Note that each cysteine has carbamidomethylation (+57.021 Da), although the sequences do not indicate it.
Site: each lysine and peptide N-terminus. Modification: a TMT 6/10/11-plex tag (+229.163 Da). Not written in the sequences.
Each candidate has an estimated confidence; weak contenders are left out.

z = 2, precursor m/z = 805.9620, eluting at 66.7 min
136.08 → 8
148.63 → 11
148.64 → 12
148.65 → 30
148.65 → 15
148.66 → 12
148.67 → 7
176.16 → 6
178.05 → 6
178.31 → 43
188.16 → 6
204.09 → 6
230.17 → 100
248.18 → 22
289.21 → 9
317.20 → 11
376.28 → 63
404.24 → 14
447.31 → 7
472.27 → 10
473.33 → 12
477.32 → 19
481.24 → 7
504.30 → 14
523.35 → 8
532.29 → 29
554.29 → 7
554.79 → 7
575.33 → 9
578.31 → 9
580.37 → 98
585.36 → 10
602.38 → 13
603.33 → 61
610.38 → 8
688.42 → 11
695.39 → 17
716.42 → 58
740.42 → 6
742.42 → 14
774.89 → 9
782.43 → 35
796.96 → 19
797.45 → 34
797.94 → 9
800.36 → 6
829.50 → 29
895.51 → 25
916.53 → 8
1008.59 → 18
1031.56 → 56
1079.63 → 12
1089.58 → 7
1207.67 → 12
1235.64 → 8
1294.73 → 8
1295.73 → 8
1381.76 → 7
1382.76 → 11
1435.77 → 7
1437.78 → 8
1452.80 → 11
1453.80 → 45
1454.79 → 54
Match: SSQALLSN[Deamidated]GFK (99%)
PTMs: deamidation on N8
Matched intensity: 60%
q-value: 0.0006
Neutral mass: 1609.909 Da
Stretches of unproven order: none
Matched peaks:
136.08 → 8 unknown
148.63 → 11 unknown
148.64 → 12 unknown
148.65 → 30 unknown
148.65 → 15 unknown
148.66 → 12 unknown
148.67 → 7 unknown
176.16 → 6 unknown
178.05 → 6 unknown
178.31 → 43 unknown
188.16 → 6 unknown
204.09 → 6 unknown
230.17 → 100 cleaved tag
248.18 → 22 unknown
289.21 → 9 a1
317.20 → 11 b1
376.28 → 63 y1
404.24 → 14 b2
447.31 → 7 unknown
472.27 → 10 unknown
473.33 → 12 unknown
477.32 → 19 unknown
481.24 → 7 unknown
504.30 → 14 a3
523.35 → 8 y2
532.29 → 29 b3
554.29 → 7 unknown
554.79 → 7 unknown
575.33 → 9 a4
578.31 → 9 unknown
580.37 → 98 y3
585.36 → 10 unknown
602.38 → 13 unknown
603.33 → 61 b4
610.38 → 8 unknown
688.42 → 11 a5
695.39 → 17 y4
716.42 → 58 b5
740.42 → 6 unknown
742.42 → 14 unknown
774.89 → 9 unknown
782.43 → 35 y5
796.96 → 19 precursor-H2O++
797.45 → 34 precursor-NH3++
797.94 → 9 unknown
800.36 → 6 unknown
829.50 → 29 b6
895.51 → 25 y6
916.53 → 8 b7
1008.59 → 18 y7
1031.56 → 56 b8
1079.63 → 12 y8
1089.58 → 7 unknown
1207.67 → 12 unknown
1235.64 → 8 b10
1294.73 → 8 y10
1295.73 → 8 y10 isotope
1381.76 → 7 unknown
1382.76 → 11 unknown
1435.77 → 7 unknown
1437.78 → 8 unknown
1452.80 → 11 unknown
1453.80 → 45 unknown
1454.79 → 54 unknown

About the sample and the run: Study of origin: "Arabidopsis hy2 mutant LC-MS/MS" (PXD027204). The sample comes from Arabidopsis thaliana. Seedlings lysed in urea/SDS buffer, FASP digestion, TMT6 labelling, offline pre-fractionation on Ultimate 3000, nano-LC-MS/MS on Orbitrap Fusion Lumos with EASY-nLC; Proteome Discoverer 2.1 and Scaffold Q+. Sample details: strain: Col-4; material: seedlings; genotype: wild type; medium: half-strength Murashige and Skoog, 1% sucrose, agar; fraction: 5. The enzyme used for digestion was trypsin. Data were collected with HCD fragmentation on Orbitrap Fusion Lumos.